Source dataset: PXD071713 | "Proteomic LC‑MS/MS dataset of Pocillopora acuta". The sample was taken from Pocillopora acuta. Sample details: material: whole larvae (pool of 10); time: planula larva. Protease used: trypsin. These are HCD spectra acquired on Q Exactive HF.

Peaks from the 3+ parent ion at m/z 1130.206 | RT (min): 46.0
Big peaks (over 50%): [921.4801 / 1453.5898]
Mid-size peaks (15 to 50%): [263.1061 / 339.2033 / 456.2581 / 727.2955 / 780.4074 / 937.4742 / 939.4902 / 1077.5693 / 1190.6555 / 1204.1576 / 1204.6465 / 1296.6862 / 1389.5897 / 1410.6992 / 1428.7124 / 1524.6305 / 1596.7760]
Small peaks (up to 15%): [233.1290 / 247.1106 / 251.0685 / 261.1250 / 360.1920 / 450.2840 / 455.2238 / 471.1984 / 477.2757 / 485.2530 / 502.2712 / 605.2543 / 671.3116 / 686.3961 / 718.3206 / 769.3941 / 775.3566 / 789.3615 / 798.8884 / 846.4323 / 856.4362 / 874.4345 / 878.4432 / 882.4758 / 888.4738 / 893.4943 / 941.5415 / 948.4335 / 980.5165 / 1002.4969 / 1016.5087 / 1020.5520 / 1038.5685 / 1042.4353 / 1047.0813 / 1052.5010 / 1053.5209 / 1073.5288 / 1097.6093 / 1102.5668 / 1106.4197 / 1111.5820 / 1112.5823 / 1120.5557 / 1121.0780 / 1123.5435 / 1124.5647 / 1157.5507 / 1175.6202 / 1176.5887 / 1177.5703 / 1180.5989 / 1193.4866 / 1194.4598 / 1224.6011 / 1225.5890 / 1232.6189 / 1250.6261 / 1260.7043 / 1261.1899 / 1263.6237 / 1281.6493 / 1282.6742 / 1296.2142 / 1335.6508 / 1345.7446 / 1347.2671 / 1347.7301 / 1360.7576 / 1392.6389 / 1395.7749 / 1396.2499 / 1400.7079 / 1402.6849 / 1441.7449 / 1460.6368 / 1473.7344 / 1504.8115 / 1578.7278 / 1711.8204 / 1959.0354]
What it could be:
1. YTIVVSATASDAAPLQYLAPYSGC[+57.0215]AM[+15.9949]GEYFR (confidence 0.90)
PTMs: carbamidomethylation on C24 and oxidation on M26; Chemical formula: C152H226N36O48S2; Share of listed intensity explained: 19%; Bond coverage: 8 of 30; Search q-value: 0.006; From protein: ATP synthase subunit alpha (PMEA_00011103, A0AAU9VMV7); Measured neutral mass: 3387.596 Da; Residues the ladder does not order: Y1-V4, V5-A13, P14-L18, P20-Y21, G23-M26, G27-E28, Y29-R31
Identified fragments: b2-H2O at 247.1106, b3-H2O at 360.1920, b4 at 477.2757, y3 at 485.2530, y5 at 671.3116, y12 2+ at 727.2955, b9-H2O at 888.4738, y9 at 1106.4197, y10 at 1193.4866, b13-H2O at 1232.6189, b13 at 1250.6261, y12-CH4SO at 1389.5897, y12 at 1453.5898, y13-CH4SO at 1460.6368, y13 at 1524.6305